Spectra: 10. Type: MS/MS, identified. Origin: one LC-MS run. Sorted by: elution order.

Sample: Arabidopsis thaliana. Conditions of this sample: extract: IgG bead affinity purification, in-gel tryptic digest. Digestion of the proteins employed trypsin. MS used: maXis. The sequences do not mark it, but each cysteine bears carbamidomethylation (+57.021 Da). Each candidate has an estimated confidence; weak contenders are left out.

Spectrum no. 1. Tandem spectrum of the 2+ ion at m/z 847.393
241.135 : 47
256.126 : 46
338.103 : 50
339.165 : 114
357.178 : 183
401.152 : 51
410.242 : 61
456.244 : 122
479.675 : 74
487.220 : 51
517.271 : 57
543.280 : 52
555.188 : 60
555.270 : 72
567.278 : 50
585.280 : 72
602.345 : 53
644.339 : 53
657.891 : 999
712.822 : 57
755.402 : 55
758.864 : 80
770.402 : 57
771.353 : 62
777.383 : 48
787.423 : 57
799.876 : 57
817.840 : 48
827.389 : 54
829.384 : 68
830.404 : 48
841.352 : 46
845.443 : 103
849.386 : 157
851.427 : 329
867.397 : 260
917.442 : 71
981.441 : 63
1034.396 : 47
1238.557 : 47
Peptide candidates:
* EVQVEQNPNSM[Oxidation]FQK | probable
Mods: oxidation on M11 | Explained intensity: 29%
Peak identities: b3-H2O+ at 339.165 | b3+ at 357.178 | b4+ at 456.244 | b5-H2O+ at 567.278 | b5+ at 585.280 | b7+ at 827.389 | y7-H2O+ at 849.386 | y7+ at 867.397 | y8-CH4SO+ at 917.442 | y8+ at 981.441 | y10+ at 1238.557

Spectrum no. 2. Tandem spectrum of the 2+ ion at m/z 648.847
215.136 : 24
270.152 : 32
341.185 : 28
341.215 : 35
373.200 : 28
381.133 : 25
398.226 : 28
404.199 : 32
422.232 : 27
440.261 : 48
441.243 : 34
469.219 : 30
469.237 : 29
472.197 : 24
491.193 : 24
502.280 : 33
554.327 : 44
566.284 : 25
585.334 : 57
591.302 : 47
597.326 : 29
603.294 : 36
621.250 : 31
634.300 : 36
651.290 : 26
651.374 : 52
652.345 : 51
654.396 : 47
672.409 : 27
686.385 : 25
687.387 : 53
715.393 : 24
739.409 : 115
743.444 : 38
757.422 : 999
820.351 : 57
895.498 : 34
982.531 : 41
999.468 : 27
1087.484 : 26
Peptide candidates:
* SNISGANVPNVPK | probable
Mods: none | Explained intensity: 5%
Peak identities: y5+ at 554.327 | y9+ at 895.498 | y10+ at 982.531

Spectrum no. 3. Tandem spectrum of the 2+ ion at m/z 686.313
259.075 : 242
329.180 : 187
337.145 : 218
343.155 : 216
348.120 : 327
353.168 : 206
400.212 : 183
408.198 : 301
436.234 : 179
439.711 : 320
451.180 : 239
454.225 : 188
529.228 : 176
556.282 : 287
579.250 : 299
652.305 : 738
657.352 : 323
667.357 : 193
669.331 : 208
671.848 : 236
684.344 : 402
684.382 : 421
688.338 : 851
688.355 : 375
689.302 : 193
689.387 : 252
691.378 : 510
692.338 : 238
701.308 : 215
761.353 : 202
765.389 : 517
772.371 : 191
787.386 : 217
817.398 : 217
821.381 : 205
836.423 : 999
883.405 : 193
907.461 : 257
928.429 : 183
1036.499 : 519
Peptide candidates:
* STM[Oxidation]EAAISEFNR | confident
Mods: oxidation on M3 | Explained intensity: 28%
Peak identities: int. M[Oxidation]EA at 348.120 | y3+ at 436.234 | y5+ at 652.305 | y6+ at 765.389 | y7+ at 836.423 | y8+ at 907.461 | y9+ at 1036.499

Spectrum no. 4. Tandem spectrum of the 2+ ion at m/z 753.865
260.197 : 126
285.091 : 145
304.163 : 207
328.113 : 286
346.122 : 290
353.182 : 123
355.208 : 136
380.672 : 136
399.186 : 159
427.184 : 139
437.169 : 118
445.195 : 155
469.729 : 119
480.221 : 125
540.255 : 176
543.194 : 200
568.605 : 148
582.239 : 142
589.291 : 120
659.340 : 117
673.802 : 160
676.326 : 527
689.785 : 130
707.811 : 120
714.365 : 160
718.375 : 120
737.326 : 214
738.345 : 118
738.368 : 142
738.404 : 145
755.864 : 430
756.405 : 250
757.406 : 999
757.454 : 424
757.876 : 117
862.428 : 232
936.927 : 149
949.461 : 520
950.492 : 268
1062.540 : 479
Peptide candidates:
* ESEVLSSVSPTESR | probable
Mods: none | Explained intensity: 31%
Peak identities: b3-H2O+ at 328.113 | b3+ at 346.122 | b4-H2O+ at 427.184 | b4+ at 445.195 | y5+ at 589.291 | y6+ at 676.326 | y8+ at 862.428 | y9+ at 949.461 | y10+ at 1062.540

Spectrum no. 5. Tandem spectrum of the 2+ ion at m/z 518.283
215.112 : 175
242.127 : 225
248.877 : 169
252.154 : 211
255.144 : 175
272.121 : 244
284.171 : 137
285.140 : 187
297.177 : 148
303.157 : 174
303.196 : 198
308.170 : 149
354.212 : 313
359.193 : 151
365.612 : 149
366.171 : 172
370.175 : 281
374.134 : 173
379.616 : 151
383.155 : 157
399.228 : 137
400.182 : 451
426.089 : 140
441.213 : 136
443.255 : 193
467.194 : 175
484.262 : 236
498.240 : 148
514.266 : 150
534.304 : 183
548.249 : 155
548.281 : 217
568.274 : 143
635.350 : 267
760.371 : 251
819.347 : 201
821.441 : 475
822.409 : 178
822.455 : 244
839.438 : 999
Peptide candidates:
* VPGFTYPVR | probable
Mods: none | Explained intensity: 30%
Peak identities: y3-NH3+ at 354.212 | b5-H2O+ at 484.262 | y4+ at 534.304 | y5+ at 635.350 | y7-H2O+ at 821.441 | y7-NH3+ at 822.409 | y7+ at 839.438

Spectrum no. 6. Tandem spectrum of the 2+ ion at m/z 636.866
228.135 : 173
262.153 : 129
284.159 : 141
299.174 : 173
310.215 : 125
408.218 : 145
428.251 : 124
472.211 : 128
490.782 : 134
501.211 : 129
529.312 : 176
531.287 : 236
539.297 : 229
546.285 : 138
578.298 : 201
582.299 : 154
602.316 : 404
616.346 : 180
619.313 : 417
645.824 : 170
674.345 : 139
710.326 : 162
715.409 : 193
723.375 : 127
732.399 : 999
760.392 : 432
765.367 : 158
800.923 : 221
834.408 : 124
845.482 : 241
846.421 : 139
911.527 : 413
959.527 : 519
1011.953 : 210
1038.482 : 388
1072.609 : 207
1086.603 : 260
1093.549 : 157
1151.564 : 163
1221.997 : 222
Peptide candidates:
* TVLNILQTNTR | confident
Mods: none | Explained intensity: 27%
Peak identities: b4+ at 428.251 | y5+ at 619.313 | y6+ at 732.399 | y7+ at 845.482 | y8+ at 959.527 | y9+ at 1072.609

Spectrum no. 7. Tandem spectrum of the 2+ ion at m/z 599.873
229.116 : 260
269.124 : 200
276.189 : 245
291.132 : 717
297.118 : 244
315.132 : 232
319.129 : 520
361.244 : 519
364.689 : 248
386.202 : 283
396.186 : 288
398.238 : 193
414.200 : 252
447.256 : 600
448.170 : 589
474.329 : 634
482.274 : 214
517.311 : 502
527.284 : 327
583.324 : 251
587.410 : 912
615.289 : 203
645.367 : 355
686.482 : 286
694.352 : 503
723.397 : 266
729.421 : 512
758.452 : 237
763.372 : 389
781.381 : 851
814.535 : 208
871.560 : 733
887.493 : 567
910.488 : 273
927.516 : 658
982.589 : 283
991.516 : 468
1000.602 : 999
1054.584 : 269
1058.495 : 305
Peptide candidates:
* VVEGGAVILTLK | confident
Mods: none | Explained intensity: 29%
Peak identities: int. EGGA at 315.132 | y3+ at 361.244 | y4+ at 474.329 | y5+ at 587.410 | y6+ at 686.482 | y8+ at 814.535 | y9+ at 871.560 | y10-H2O+ at 982.589 | y10+ at 1000.602

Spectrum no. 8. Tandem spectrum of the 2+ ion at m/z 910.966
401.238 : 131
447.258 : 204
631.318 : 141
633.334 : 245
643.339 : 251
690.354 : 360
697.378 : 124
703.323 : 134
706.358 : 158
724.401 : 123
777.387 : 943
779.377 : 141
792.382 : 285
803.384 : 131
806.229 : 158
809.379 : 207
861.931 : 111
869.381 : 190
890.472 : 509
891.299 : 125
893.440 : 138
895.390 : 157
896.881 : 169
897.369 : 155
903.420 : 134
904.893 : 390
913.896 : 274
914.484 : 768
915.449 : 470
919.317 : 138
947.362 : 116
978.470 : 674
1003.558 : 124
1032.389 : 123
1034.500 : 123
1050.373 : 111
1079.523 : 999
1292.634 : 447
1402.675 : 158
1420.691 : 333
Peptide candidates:
* SITVQNVTPTFDELEK | probable
Mods: none | Explained intensity: 30% | Protein match: Putative transcription elongation factor SPT5 homolog 1 (At4g08350, Q9STN3)
Peak identities: b4+ at 401.238 | b6+ at 643.339 | int. PTFDEL at 703.323 | b7-H2O+ at 724.401 | y8+ at 978.470 | y9+ at 1079.523 | y11+ at 1292.634 | y12-H2O+ at 1402.675 | y12+ at 1420.691

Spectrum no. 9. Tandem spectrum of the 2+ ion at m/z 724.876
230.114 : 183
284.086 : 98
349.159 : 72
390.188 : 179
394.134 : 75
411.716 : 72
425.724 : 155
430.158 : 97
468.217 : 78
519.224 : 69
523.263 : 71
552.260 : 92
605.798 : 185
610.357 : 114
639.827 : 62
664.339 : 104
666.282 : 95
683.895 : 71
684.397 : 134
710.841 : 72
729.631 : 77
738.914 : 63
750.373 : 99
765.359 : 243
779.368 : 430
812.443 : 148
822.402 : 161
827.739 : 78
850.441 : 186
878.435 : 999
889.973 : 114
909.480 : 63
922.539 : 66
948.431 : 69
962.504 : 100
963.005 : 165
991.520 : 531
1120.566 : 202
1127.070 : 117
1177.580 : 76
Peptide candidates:
* IQSELLM[Oxidation]TPCLK | probable
Mods: oxidation on M7 | Explained intensity: 35% | Protein match: (thale cress) hypothetical protein (AN1_LOCUS17855, A0A654FNH1)
Peak identities: b6+ at 684.397 | y6+ at 765.359 | y7+ at 878.435 | y8+ at 991.520 | y9+ at 1120.566

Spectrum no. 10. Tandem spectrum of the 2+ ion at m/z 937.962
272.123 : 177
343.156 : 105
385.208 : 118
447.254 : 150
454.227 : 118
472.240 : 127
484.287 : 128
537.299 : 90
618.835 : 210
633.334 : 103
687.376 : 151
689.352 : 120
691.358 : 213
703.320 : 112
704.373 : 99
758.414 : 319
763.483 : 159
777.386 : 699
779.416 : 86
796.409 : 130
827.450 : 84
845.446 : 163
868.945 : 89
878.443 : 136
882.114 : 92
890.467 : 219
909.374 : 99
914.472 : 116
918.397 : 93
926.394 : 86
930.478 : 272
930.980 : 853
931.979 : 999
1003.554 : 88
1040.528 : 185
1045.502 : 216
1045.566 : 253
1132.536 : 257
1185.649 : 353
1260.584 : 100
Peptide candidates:
* ALIWMQSPDESLDELK | probable
Mods: none | Explained intensity: 10%
Peak identities: b4+ at 484.287 | y6+ at 704.373 | y9+ at 1045.502 | y10+ at 1132.536 | y11+ at 1260.584